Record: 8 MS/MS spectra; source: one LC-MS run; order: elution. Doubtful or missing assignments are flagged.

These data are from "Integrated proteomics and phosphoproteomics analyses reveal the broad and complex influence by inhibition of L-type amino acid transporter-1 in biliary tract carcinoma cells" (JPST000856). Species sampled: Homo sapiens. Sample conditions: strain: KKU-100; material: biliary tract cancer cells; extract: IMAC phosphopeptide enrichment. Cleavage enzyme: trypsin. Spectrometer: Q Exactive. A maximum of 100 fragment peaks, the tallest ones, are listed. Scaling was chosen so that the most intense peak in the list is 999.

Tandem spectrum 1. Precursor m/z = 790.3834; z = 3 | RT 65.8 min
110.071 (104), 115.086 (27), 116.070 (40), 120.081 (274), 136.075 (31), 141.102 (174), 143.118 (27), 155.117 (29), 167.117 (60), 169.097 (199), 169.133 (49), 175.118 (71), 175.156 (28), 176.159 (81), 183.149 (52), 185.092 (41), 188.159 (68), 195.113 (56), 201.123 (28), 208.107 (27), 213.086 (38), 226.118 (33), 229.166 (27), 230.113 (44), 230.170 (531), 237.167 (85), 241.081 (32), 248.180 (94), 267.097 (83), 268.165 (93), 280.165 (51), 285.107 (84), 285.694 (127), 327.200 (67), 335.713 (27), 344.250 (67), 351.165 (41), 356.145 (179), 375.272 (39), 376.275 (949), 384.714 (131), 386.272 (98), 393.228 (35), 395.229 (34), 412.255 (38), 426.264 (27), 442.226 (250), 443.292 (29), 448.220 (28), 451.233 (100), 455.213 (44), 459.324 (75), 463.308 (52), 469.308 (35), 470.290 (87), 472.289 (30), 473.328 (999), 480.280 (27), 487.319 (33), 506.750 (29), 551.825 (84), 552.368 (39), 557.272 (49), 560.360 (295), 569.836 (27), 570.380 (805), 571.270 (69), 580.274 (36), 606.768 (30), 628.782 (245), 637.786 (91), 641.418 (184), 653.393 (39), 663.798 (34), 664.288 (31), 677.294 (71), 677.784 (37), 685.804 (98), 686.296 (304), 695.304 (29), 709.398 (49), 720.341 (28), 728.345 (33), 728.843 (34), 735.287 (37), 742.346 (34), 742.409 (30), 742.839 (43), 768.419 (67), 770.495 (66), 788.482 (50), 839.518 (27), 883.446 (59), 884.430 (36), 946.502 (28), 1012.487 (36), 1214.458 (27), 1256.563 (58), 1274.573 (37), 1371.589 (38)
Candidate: (+229.16)-RTPS(+79.97)DDEEDNLFAPPK(+229.16) 98%
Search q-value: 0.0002
Ion assignments: y2 (473.328); y1 (376.275); y3 (570.380); whole tag (230.170); imm. F (120.081); b6-H3PO4^2 (442.226); b9-H3PO4^2 (628.782); internal AP (169.097); y4 (641.418); internal AP-CO (141.102); b5-H3PO4^2 (384.714); y3^2 (285.694); b10-H3PO4^2 (685.804); b1 (386.272); b2-NH3 (470.290); y2^2 (237.167); a2 (459.324); b8-H3PO4^2 (571.270); b5-H3PO4 (768.419); b4-H3PO4^2 (327.200); internal PP-CO (167.117); b6-H3PO4 (883.446); b9-H3PO4 (1256.563); internal PP (195.113); y5 (788.482); b4-H3PO4 (653.393); y3-H2O (552.368); b7-H3PO4 (1012.487); b2-H2O (469.308); b11-H3PO4^2 (742.346); b2 (487.319); b7-H3PO4^2 (506.750)

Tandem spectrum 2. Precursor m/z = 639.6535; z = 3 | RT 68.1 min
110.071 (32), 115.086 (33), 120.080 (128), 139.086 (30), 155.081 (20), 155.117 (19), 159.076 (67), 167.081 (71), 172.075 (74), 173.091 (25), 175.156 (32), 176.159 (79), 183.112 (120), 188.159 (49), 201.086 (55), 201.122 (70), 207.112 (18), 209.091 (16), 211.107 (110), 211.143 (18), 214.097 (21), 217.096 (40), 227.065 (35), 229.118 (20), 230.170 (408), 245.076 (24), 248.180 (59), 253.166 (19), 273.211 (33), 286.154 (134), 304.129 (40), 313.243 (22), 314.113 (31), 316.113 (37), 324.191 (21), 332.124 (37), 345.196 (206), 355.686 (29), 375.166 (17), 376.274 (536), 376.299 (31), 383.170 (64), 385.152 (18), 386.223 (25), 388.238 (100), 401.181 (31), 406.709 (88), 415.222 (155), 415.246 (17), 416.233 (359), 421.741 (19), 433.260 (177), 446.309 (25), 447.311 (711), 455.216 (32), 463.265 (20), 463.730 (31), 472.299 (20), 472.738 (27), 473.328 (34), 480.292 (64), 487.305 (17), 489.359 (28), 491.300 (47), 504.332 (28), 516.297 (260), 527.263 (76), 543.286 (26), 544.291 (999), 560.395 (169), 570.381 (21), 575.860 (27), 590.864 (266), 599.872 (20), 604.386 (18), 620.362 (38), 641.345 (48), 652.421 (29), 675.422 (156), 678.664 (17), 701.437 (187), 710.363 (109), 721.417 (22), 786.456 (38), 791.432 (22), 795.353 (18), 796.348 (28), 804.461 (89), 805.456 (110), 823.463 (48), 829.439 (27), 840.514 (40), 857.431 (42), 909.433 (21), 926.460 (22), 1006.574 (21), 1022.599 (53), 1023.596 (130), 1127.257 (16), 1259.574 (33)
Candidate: (+229.16)-DAQPS(+79.97)FSAEDIAK(+229.16) 90%; alternatively (+229.16)-DAQPSFS(+79.97)AEDIAK(+229.16) 5%
Localization is not certain.
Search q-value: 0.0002
Ion assignments under the best match: b3 (544.291); y2 (447.311); y1 (376.274); whole tag (230.170); b2 (416.233); a3 (516.297); b1 (345.196); y3 (560.395); y4 (675.422); imm. F (120.080); b5-H3PO4 (710.363); a2 (388.238); y5 (804.461); b3-NH3 (527.263); internal DI-CO (201.122); internal SA (159.076); internal AE (201.086); b4 (641.345); b6-H3PO4 (857.431); y5-H2O (786.456); internal AED (316.113); internal ED-H2O (227.065); b10-H3PO4 (1259.574); internal AE-CO (173.091); internal ED (245.076); internal DI (229.118)

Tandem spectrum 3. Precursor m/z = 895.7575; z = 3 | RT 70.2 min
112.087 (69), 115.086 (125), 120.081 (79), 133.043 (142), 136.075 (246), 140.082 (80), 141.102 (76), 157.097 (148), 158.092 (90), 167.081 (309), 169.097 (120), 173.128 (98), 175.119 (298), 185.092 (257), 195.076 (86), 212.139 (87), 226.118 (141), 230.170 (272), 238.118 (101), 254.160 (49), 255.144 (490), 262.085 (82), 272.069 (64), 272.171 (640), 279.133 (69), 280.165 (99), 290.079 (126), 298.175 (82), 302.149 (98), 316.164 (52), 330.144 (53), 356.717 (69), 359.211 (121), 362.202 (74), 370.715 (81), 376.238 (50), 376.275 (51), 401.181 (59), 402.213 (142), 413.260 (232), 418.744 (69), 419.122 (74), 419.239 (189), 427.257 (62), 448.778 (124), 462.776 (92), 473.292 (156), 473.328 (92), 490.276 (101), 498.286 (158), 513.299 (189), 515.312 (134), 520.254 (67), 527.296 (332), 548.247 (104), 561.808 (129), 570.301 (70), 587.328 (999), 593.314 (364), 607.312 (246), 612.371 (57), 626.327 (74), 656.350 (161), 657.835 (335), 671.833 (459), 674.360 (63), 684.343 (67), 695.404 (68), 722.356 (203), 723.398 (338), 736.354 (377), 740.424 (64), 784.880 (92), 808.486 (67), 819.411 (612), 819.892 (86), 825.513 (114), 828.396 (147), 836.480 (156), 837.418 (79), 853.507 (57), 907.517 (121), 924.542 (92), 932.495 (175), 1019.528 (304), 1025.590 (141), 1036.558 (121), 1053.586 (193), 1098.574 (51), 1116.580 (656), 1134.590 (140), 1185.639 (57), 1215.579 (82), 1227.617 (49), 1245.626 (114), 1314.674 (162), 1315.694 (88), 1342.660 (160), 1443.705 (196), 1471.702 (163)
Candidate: (+229.16)-ERPQLAEC(+57.02)EEPSIYS(+79.97)PAFPR 99%
Ion assignments: y5 (587.328); y10-H3PO4 (1116.580); y2 (272.171); y7-H3PO4 (819.411); y2-NH3 (255.144); b9^2 (671.833); b10^2 (736.354); b4-NH3 (723.398); b7^2 (527.296); internal PS-H2O (167.081); y9-H3PO4 (1019.528); y1 (175.119); whole tag (230.170); internal PS (185.092); b8^2 (607.312); imm. Y (136.075); a10 (1443.705); b7 (1053.586); y3 (419.239); y8-H3PO4 (932.495); b10 (1471.702); y6-H3PO4 (656.350); b9 (1342.660); b2-NH3 (498.286); b5-NH3 (836.480); internal PS-CO (157.097); b12^2 (828.396); y3-NH3 (402.213); imm. C(cam) (133.043); internal PQ (226.118); a7 (1025.590); b2 (515.312); internal EC(+57.02) (290.079); b6-NH3 (907.517); b1 (359.211); b7-NH3 (1036.558); internal PA (169.097); a5 (825.513); y11-H3PO4 (1245.626); y4 (490.276); b6 (924.542); b6^2 (462.776); b11^2 (784.880); y1-NH3 (158.092); b3-NH3^2 (298.175); internal EC(+57.02)-CO (262.085); b4^2 (370.715); imm. F (120.081); internal PA-CO (141.102); b4-NH3^2 (362.202); internal EC(+57.02)E (419.122); y5-NH3 (570.301); imm. R-NH3 (112.087); b5-NH3^2 (418.744); b4 (740.424); internal EC(+57.02)-H2O (272.069); b5^2 (427.257); b3 (612.371); b5 (853.507); internal PAF (316.164); y2-H2O (254.160)

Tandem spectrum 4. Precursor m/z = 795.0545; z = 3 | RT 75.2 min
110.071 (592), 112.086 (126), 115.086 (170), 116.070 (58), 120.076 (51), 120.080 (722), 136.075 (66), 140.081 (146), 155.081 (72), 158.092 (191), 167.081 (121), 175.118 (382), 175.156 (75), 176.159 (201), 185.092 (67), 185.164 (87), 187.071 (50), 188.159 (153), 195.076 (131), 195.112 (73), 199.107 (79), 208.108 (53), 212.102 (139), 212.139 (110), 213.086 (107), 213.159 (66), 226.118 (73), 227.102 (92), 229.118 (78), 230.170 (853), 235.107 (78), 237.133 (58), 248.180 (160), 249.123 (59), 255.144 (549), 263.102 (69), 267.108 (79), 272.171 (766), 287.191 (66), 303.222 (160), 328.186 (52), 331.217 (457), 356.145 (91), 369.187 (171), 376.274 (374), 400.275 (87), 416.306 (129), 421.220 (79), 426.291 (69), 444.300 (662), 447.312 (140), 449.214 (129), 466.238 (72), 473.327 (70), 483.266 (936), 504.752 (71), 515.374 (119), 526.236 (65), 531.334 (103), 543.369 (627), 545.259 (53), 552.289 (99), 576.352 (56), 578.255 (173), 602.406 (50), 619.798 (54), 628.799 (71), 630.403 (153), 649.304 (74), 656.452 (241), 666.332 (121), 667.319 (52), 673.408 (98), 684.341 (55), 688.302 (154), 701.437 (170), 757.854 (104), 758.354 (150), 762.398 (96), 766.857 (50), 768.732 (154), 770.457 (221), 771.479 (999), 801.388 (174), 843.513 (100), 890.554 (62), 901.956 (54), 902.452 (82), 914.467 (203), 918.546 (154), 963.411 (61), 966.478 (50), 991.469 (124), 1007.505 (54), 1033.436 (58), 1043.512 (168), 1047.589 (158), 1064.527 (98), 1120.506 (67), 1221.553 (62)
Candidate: (+229.16)-TLVLDFETEGERNS(+79.97)PNPR 98%
Ion assignments: b5 (771.479); y4 (483.266); whole tag (230.170); y2 (272.171); imm. F (120.080); b2 (444.300); b3 (543.369); y2-NH3 (255.144); b1 (331.217); y1 (175.118); b4 (656.452); y1-NH3 (158.092); y3-NH3 (369.187); a1 (303.222); b7 (1047.589); b6 (918.546); y13-H3PO4^2 13C (758.354); internal PN (212.102); a2 (416.306); imm. R-NH3 (112.086); y6-H3PO4 (666.332); a3 (515.374); y13-H3PO4^2 (757.854); y5-H3PO4 (552.289); precursor-H3PO4^3 (762.398); internal LV-CO (185.164); b14-H3PO4^2 13C (902.452); internal LD (229.118); internal DF-CO (235.107); y4-NH3 (466.238); y9-H3PO4^2 (504.752); b2-H2O (426.291); internal DF (263.102); internal LV (213.159); a6 (890.554); b14-H3PO4^2 (901.956); b16-H3PO4^2 (1007.505); y11-H3PO4^2 (619.798); internal VLD (328.186); internal EG (187.071)

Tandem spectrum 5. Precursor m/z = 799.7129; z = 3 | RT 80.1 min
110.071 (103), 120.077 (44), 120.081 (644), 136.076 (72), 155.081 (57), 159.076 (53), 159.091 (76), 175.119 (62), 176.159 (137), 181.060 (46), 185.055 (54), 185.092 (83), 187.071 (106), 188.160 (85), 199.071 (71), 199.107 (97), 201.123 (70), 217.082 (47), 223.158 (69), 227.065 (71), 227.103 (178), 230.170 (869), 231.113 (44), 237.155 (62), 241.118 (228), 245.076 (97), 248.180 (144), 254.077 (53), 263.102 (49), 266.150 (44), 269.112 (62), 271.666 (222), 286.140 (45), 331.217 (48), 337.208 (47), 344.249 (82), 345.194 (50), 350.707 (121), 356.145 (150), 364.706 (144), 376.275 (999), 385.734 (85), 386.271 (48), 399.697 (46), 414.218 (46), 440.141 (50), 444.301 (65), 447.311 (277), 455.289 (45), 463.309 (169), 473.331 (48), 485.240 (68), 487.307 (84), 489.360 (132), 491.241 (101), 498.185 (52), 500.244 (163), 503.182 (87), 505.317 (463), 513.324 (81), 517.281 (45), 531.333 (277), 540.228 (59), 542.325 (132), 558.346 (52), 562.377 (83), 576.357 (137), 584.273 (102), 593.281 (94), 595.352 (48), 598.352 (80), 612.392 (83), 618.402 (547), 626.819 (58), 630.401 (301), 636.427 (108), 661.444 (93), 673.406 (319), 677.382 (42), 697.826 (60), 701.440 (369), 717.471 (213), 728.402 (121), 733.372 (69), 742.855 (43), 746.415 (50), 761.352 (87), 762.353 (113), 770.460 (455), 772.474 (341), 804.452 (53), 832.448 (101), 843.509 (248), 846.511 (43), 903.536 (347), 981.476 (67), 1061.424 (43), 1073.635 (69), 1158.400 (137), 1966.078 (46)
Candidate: (+229.16)-RSS(+79.97)WSS(+79.97)DEGIGEVLEK(+229.16) 40%; alternatively (+229.16)-RSS(+79.97)WS(+79.97)SDEGIGEVLEK(+229.16) 25%; alternatively (+229.16)-RS(+79.97)SWSS(+79.97)DEGIGEVLEK(+229.16) 20%; alternatively (+229.16)-RS(+79.97)SWS(+79.97)SDEGIGEVLEK(+229.16) 10%
Localization is not certain.
Ion assignments under the best match: y1 (376.275); whole tag (230.170); y3 (618.402); y2 (505.317); y6 (903.536); b3-H3PO4^2 (271.666); y4 (717.471); b4-H3PO4^2 (364.706); b3-H3PO4 (542.325); b4-H3PO4 (728.402); y2-H2O (487.307); imm. W (159.091); y8 (1073.635); b2^2 (237.155); b1 (386.271); b2-H2O (455.289); internal GEV (286.140); y11^2 (742.855); y5 (846.511)

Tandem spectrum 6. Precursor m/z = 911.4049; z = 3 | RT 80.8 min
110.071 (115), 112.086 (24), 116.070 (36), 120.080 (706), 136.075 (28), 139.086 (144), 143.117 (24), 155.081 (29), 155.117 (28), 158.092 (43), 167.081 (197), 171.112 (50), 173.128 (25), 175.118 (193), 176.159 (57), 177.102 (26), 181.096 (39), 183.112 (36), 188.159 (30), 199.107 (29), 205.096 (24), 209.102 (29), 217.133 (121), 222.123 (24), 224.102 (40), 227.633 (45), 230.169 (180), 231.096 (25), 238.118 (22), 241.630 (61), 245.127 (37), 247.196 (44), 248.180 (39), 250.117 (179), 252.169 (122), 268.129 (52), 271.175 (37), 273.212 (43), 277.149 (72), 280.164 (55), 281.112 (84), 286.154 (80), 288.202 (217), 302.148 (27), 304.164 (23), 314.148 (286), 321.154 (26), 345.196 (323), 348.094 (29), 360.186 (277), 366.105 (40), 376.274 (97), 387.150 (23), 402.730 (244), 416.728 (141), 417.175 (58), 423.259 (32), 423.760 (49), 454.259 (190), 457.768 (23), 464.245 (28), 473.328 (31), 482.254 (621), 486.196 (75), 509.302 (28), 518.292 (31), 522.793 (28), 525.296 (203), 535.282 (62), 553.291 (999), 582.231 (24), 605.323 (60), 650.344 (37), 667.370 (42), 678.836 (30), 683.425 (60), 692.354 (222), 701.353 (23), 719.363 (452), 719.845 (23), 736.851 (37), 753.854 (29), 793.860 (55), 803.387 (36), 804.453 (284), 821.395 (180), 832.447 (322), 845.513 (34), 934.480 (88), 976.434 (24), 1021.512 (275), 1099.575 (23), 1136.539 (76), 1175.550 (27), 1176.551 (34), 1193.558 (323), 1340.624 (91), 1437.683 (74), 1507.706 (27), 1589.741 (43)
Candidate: (+229.16)-DHAPS(+79.97)IPTS(+79.97)PFGDSLESSTELR 95%
Ion assignments: b3 (553.291); imm. F (120.080); b2 (482.254); b5-H3PO4 (719.363); b1 (345.196); y11 (1193.558); b6-H3PO4 (832.447); b5-H3PO4^2 (360.186); y9 (1021.512); y6 (692.354); y2 (288.202); a3 (525.296); y1 (175.118); a2 (454.259); whole tag (230.169); y7 (821.395); b6-H3PO4^2 (416.728); internal PF-CO (217.133); imm. H (110.071); y12 (1340.624); y8 (934.480); y10 (1136.539); y13 (1437.683); b3^2 (277.149); b3-H2O (535.282); b2^2 (241.630); y5 (605.323); internal PFGD (417.175); internal PT-CO (171.112); y1-NH3 (158.092); internal PTS(+79.97) (366.105); internal PT-H2O (181.096); internal PF (245.127); b4 (650.344); y2-NH3 (271.175); y7-H2O (803.387); y11-H2O 13C (1176.551); y4 (518.292); internal PT (199.107); y14-H3PO4^2 (753.854); internal PTS(+79.97)-H2O (348.094); internal HA (209.102); b2-H2O (464.245); internal PFG (302.148); y11-H2O (1175.550); internal FG-CO (177.102); internal TE (231.096); internal FG (205.096); imm. R-NH3 (112.086)

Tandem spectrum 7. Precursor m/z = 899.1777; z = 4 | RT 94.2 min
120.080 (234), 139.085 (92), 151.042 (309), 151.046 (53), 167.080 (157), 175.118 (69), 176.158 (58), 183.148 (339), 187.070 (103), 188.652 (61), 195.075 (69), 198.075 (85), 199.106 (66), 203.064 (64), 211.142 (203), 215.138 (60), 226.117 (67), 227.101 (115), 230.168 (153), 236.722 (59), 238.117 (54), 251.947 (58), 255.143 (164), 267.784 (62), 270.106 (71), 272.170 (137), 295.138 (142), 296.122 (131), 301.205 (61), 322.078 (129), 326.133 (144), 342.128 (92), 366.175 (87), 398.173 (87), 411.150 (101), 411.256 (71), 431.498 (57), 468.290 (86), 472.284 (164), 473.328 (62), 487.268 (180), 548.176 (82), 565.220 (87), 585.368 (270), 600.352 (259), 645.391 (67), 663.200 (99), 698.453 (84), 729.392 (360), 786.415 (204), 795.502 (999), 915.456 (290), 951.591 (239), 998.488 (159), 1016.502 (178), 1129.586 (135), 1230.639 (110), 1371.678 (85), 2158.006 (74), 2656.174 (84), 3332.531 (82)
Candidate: (+229.16)-AEGIEGETLTAS(+79.97)PQAPGS(+79.97)PEDSEGVPLISLPR 60%; alternatively (+229.16)-AEGIEGETLTASPQAPGS(+79.97)PEDS(+79.97)EGVPLISLPR 25%; alternatively (+229.16)-AEGIEGETLTAS(+79.97)PQAPGSPEDS(+79.97)EGVPLISLPR 10%
Localization is not certain.
Ion assignments under the best match: y7 (795.502); b5 (729.392); internal PL-CO (183.148); b7 (915.456); y5 (585.368); b4 (600.352); y9 (951.591); b6 (786.415); internal PL (211.142); b3 (487.268); b8 (1016.502); y2-NH3 (255.143); y4 (472.284); b8-H2O (998.488); whole tag (230.168); y2 (272.170); b9 (1129.586); internal PGS(+79.97) (322.078); internal PE (227.101); b10 (1230.639); internal EG (187.070); internal PGS(+79.97)PED (663.200); internal PED (342.128); y6 (698.453); internal PLIS (411.256); y1 (175.118); internal PQ (226.117); internal PE-CO (199.106); internal DS (203.064); b1 (301.205); internal TL (215.138)

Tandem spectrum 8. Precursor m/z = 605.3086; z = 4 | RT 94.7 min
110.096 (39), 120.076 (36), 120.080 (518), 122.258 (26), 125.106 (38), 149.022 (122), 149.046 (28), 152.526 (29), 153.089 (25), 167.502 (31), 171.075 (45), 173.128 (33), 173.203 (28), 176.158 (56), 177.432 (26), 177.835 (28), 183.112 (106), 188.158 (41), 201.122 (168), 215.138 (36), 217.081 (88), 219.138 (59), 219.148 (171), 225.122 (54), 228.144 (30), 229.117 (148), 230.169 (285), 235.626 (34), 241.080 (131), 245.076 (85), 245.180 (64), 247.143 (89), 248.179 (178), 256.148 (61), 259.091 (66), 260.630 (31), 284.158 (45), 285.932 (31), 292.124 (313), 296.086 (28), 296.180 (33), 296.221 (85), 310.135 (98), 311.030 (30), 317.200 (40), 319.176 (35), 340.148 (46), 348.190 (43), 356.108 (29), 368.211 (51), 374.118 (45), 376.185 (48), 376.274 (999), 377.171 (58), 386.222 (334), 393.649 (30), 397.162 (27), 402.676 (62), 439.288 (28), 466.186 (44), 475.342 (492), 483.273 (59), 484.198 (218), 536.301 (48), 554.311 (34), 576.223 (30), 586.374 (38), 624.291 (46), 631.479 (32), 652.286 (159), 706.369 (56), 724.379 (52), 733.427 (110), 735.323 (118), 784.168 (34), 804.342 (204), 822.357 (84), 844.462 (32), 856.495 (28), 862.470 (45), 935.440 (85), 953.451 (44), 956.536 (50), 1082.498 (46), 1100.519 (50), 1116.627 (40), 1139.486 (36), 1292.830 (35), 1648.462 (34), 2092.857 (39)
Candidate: (+229.16)-SS(+79.97)PATSLFVELDEEEVK(+229.16) 95%
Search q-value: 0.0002
Ion assignments: y1 (376.274); imm. F (120.080); y2 (475.342); b2-H3PO4 (386.222); whole tag (230.169); b2 (484.198); internal FV-CO (219.148); internal SL (201.122); b4 (652.286); internal VE (229.117); internal EE-H2O (241.080); b5-H2O (735.323); y4 (733.427); internal SL-H2O (183.112); internal FV (247.143); internal DE-CO (217.081); internal DE (245.076); b7-H2O (935.440); b6-H2O (822.357); internal EE (259.091); b3-H3PO4 (483.273); y10-H2O^2 (724.379); b8 (1100.519); internal FVE (376.185); b8-H2O (1082.498); a4 (624.291); y5 (862.470); internal DEE (374.118); b2-H2O (466.186); b7 (953.451); internal SLF (348.190); b1 (317.200); y3-H2O (586.374); b4-H3PO4 (554.311); internal SL-CO (173.128); y5-H2O (844.462); internal DEE-H2O (356.108)